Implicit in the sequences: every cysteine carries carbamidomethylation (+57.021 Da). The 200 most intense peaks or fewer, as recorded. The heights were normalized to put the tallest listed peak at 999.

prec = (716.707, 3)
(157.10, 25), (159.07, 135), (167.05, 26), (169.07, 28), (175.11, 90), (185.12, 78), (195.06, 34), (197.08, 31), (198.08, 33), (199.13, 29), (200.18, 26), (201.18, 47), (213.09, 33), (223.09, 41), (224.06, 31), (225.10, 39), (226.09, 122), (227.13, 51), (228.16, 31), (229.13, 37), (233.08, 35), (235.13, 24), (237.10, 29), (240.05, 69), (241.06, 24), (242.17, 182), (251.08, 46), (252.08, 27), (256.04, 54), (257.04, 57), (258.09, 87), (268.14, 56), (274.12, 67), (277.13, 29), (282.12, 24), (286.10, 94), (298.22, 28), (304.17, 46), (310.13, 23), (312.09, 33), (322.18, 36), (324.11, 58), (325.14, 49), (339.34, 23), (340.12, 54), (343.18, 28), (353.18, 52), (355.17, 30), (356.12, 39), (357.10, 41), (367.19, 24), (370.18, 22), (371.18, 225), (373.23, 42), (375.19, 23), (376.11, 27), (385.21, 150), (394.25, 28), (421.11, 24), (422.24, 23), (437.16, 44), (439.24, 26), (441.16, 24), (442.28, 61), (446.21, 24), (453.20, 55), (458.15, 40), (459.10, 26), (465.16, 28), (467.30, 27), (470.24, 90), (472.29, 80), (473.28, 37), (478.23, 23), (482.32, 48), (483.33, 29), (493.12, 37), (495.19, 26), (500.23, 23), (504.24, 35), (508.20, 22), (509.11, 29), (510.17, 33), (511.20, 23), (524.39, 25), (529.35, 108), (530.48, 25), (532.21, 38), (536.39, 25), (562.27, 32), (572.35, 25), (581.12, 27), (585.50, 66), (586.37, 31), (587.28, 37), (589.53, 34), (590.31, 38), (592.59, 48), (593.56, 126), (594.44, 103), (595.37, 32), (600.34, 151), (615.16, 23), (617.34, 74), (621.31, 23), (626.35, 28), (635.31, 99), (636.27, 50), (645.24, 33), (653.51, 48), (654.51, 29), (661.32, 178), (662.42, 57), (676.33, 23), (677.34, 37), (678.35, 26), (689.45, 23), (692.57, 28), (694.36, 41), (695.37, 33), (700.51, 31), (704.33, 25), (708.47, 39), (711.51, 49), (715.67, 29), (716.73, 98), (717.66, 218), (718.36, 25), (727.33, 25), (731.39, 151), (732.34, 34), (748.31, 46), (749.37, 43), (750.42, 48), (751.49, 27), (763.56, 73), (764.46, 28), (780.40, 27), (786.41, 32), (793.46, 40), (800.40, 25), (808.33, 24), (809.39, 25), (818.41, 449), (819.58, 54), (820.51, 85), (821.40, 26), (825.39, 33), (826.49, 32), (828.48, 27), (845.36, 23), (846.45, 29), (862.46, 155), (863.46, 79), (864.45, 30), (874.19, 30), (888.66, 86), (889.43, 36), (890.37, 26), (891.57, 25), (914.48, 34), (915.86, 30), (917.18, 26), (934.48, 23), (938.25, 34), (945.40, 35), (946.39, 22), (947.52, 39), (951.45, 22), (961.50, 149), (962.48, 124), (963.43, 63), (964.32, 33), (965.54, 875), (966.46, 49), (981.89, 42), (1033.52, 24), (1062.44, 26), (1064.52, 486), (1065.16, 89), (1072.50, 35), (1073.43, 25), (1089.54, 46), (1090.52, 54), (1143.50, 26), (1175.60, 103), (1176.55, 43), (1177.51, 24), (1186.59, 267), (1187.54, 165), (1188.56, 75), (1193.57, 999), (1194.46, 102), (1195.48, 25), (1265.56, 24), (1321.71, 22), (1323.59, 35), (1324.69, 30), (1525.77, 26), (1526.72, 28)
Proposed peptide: WSVHIAMHPQVNIYSVTR[+10.0083]
Confidence: very strong, 99%
Formula: C91[13C]6H148N24[15N]4O25S | Matched intensity: 16% | Observed mass: 2147.099 Da | Residues the ladder does not order: W1-S2, N12-I13
Peak identities: 159.07 imm(W) | 185.12 y1 | 274.12 b2 | 286.10 y2 | 373.23 b3 | 385.21 y3 | 472.29 y4 | 510.17 b4 | 635.31 y5 | 636.27 y5 M+1 | 694.36 b6 | 731.39 y6-NH3 | 732.34 y6-NH3 M+1 | 825.39 b7 | 862.46 y7 | 863.46 y7 M+1 | 888.66 y15^2 | 961.50 y8 | 1089.54 y9 | 1186.59 y10 | 1323.59 y11 | 1324.69 y11 M+1 | 1525.77 y13 | 1526.72 y13 M+1

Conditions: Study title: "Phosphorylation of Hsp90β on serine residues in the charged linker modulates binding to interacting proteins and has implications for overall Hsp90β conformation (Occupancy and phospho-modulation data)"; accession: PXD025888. Organism(s): Homo sapiens. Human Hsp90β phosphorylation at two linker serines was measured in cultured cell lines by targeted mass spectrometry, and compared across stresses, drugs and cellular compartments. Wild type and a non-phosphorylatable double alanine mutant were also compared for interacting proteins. Data acquired on Orbitrap Fusion. Fragment m/z values are accurate only to about 0.5.